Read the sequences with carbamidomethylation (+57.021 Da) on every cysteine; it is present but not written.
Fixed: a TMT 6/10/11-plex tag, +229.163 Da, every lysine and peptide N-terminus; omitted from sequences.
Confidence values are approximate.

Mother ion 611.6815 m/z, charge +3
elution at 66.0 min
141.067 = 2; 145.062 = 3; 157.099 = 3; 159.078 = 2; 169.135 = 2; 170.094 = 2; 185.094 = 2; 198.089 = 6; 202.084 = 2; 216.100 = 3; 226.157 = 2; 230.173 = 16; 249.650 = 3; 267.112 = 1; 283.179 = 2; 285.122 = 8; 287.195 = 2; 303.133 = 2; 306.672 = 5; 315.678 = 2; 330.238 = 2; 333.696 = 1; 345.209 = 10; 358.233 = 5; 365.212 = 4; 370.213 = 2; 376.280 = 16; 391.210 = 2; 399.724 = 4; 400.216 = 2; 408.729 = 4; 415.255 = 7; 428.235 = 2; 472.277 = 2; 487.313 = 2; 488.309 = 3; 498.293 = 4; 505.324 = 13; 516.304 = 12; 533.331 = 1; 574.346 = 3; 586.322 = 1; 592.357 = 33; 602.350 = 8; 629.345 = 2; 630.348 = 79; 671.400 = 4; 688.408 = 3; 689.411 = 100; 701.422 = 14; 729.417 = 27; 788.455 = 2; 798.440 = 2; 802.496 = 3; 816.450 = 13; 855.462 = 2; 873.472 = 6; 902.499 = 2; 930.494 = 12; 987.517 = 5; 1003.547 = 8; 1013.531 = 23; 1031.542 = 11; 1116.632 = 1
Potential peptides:
- GAGTNVSGGTIPSEK (prob. 99%)
Mods: only the fixed ones
Chemical formula: C72[13C]8H135N19[15N]2O27
Error: +9.9 ppm
Bonds covered: 14 of 14
Source protein: D-lactate dehydrogenase (Cytochrome) (Dhaf_4382, B8FVI5)
Measured neutral mass: 1832.023 Da
Interpreted peaks: {"141.07": "int GT-H2O", "145.06": "int SG", "157.10": "int PS-CO", "159.08": "int GT", "185.09": "int PS", "198.09": "int TN-H2O", "202.08": "int SGG", "216.10": "int TN", "230.17": "intact tag", "287.20": "b1+", "303.13": "int SGGT", "330.24": "a2+", "345.21": "y4++", "358.23": "b2+", "376.28": "y1+", "415.26": "b3+", "472.28": "y7-NH3++", "487.31": "y2-H2O+", "488.31": "a4+", "498.29": "b4-H2O+", "505.32": "y2+", "516.30": "b4+", "574.35": "y3-H2O+", "592.36": "y3+", "602.35": "y10++", "630.35": "b5+", "671.40": "y4-H2O+", "689.41": "y4+", "701.42": "a6+", "729.42": "b6+", "788.46": "a7+", "798.44": "b7-H2O+", "802.50": "y5+", "816.45": "b7+", "855.46": "b8-H2O+", "873.47": "b8+", "902.50": "a9+", "930.49": "b9+", "1003.55": "a10+", "1013.53": "b10-H2O+", "1031.54": "b10+"}

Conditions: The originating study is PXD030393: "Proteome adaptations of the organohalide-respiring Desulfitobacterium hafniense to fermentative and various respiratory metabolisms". Source species: Desulfitobacterium hafniense DCB-2. Recorded for this sample: strain: DCB-2; material: cells; extract: OFF-Gel peptide fraction; fraction: 06. For digestion, trypsin was used. How were the spectra acquired? On Orbitrap Fusion Lumos, using HCD.